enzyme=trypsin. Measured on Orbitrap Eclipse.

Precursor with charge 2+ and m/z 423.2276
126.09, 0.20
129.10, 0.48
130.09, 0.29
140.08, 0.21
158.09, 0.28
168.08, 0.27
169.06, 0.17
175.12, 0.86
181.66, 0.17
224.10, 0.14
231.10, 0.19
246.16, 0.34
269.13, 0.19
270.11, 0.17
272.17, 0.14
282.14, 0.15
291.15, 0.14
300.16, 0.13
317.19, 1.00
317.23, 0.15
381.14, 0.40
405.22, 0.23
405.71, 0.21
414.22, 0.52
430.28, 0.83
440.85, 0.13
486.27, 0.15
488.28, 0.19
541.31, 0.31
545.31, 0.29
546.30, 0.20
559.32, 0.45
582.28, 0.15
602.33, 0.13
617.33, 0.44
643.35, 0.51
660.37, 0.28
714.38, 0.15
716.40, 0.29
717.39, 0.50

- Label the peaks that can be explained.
  175.12: y1 +R
246.16: y2 +A
317.19: y3 +A
430.28: y4 +L
559.32: y5 +E
660.37: y6 +T
717.39: y7 +G
300.16: y3-NH3
541.31: y5-H2O
168.08: b2-H2O
169.06: b2-NH3
269.13: b3-H2O
270.11: b3-NH3
582.28: b6-H2O
158.09: a2
414.22: p-H2O^2
231.10: TE internal

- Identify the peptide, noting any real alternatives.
  QGTELAAR
Estimated probability: 0.99

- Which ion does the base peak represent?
  Peak m/z 317.19 -> y3: the last 3 residues (AAR), charge 1+.

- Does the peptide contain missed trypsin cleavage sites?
  No missed cleavages.

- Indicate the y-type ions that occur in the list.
  y1, y2, y3, y4, y5, y6 and y7.

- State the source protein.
  Probable NADPH dependent 2,4-dienoyl-CoA reductase FadH (2,4-dienoyl coenzyme A reductase) (4-enoyl-CoA reductase) (fadH, O50431), residues 666 to 673.